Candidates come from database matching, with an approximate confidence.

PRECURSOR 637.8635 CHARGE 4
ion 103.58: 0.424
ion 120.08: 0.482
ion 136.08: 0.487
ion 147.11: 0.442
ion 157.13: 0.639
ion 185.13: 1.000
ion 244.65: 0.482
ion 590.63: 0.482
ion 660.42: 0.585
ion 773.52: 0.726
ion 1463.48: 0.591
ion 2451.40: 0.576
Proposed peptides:
* LAALLM(ox)ENKEYVEALALLSTLVK 60%
Precursor neutral mass: 2547.425 Da
Explained peaks: imm(Y) at 136.08, y(1) at 147.11, a(2) at 157.13, b(2) at 185.13, y(6) at 660.42, y(7) at 773.52

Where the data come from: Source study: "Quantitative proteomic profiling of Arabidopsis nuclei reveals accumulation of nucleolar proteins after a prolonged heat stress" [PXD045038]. The sample is from Arabidopsis thaliana. Conditions of this sample: strain: Col-0; material: seedling nuclei; time: 15-day-old seedlings; medium: MS medium with 1% sucrose; extract: nuclear protein extract. Digestion was done with trypsin. Instrument | Q Exactive Plus.